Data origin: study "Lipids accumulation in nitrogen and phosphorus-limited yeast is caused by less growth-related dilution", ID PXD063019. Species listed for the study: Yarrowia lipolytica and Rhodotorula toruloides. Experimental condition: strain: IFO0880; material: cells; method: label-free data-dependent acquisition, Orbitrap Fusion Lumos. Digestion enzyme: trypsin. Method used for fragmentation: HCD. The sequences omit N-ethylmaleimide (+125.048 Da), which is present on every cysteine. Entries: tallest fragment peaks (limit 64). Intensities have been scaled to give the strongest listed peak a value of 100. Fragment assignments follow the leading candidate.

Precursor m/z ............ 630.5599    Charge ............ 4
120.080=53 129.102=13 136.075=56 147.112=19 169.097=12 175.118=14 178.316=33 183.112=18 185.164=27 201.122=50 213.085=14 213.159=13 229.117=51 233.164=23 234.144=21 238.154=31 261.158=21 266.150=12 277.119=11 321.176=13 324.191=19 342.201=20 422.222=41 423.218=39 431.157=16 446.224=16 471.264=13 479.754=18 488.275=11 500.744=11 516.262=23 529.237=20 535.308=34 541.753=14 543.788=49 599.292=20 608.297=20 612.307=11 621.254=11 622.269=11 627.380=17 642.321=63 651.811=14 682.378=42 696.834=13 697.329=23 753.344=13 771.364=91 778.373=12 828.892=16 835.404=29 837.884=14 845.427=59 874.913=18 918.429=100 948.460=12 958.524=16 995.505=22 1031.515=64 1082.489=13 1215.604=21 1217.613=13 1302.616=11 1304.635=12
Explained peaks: 120.080 -> imm. F, 129.102 -> y1-H2O, 136.075 -> imm. Y, 147.112 -> y1, 234.144 -> y2, 321.176 -> y3, 422.222 -> y4, 423.218 -> b8++, 431.157 -> MSPD internal, 479.754 -> b9++, 488.275 -> a5, 516.262 -> b5, 535.308 -> y5, 543.788 -> b10++, 599.292 -> y11-H2O++, 608.297 -> y11++, 651.811 -> y12++, 682.378 -> y6, 778.373 -> b15-H2O++, 828.892 -> b16-H2O++, 837.884 -> b16++, 845.427 -> b8, 958.524 -> b9, 1215.604 -> y11, 1217.613 -> b11, 1302.616 -> y12, 1304.635 -> b12
Sequences that fit:
  AHHGIITDLQMSPDGTYFITSSK - almost certain
Modified residues: none; Molecular formula: C111H171N29O36S; Calculated monoisotopic mass: 2518.2162 Da; Intensity explained: 41%; Backbone bonds with an ion: 13 of 22; Residues the ladder does not order: A1-I5, I6-D8, P13-T16